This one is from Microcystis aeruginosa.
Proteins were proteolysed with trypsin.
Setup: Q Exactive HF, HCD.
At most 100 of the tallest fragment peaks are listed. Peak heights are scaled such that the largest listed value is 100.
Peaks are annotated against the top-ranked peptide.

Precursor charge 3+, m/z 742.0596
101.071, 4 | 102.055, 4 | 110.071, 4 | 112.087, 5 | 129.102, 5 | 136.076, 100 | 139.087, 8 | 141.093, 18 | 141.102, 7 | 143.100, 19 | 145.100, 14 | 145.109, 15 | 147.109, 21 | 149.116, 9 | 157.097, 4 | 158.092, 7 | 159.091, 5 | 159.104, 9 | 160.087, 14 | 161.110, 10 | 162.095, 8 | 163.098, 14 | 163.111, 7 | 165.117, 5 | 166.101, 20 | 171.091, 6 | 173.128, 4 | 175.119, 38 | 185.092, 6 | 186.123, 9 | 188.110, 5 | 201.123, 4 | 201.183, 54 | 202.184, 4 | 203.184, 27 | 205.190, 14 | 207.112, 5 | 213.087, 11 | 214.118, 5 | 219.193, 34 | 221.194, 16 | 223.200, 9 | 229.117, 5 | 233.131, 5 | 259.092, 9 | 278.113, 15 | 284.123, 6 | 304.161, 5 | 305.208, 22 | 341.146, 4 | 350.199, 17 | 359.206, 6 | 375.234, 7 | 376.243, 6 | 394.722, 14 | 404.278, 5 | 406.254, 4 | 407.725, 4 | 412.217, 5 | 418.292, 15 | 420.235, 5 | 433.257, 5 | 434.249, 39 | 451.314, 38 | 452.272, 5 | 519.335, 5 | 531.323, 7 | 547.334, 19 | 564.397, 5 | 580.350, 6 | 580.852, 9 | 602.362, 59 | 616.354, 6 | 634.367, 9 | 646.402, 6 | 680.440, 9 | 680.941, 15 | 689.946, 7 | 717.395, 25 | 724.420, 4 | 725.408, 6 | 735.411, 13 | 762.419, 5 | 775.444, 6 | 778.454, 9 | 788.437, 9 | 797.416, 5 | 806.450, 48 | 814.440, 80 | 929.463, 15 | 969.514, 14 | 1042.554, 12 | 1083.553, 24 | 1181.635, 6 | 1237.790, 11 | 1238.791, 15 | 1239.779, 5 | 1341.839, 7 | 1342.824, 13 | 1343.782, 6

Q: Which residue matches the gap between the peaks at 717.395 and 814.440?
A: The observed gap, 97.045, agrees with the residue mass of proline (P), 97.053.

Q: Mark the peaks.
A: 175.119 = y1; 375.234 = y3; 531.323 = y5; 602.362 = y6; 717.395 = y7; 814.440 = y8; 407.725 = y8²⁺; 929.463 = y9; 1042.554 = y10; 434.249 = b1; 547.334 = b2; 634.367 = b3; 735.411 = b4; 806.450 = b5; 969.514 = b6; 1083.553 = b7; 158.092 = y1-NH3; 350.199 = y7-H2O²⁺; 797.416 = y8-NH3; 616.354 = b3-H2O; 788.437 = b5-H2O; 406.254 = a1; 519.335 = a2; 778.454 = a5; 129.102 = int(GV-CO); 157.097 = int(GV); 173.128 = int(IS-CO); 185.092 = int(DP-CO); 186.123 = int(NV-CO); 201.123 = int(IS); 213.087 = int(DP); 214.118 = int(NV); 229.117 = int(LD); 278.113 = int(YN); 284.123 = int(PDA); 341.146 = int(PDAG); 102.055 = imm. E; 112.087 = imm. R-NH3; 136.076 = imm. Y

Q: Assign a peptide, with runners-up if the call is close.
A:
1) [iTRAQ8plex]-EISTAYNVLDPDAGVSLR, 99%

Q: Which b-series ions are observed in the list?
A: b1, b2, b3, b4, b5, b6 and b7.